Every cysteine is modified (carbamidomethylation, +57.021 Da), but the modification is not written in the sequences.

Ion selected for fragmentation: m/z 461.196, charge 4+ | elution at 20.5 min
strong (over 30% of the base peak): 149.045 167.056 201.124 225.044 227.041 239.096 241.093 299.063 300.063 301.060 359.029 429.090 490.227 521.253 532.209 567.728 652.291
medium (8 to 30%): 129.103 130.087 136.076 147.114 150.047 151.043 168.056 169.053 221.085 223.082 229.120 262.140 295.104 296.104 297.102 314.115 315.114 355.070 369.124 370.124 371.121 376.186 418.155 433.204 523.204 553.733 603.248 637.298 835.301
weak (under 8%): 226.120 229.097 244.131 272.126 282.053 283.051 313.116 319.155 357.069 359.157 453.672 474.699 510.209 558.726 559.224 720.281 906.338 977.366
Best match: DLDNDHHTDAAFGGNDK
Posterior probability: 99%
Other contenders: none found
Chemical formula: C75H108N24O31; Monoisotopic mass: 1840.7612 Da; Bonds covered: 10 of 16
Marked peaks: y1 = 147.114; y2 = 262.140; y3 = 376.186; y4 = 433.204; y5 = 490.227; y6 = 637.298; y6++ = 319.155; b2 = 229.120; b8++ = 474.699; b9++ = 532.209; b10++ = 567.728; b11++ = 603.248; y1-H2O = 129.103; y1-NH3 = 130.087; y2-H2O = 244.131; y3-NH3 = 359.157; b9-H2O++ = 523.204; b10-H2O++ = 558.726; b10-NH3++ = 559.224; a2 = 201.124; internal GGN = 229.097

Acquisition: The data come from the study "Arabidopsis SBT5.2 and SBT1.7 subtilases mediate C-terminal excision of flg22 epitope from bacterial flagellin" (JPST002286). The sample: organism: Arabidopsis thaliana; strain: Columbia; material: submerged culture medium; genotype: wild type; medium: B5 liquid medium with 1% sucrose; extract: Lys-C/trypsin digest. Protease for the digest: trypsin. Instrument and fragmentation method: Q Exactive, HCD.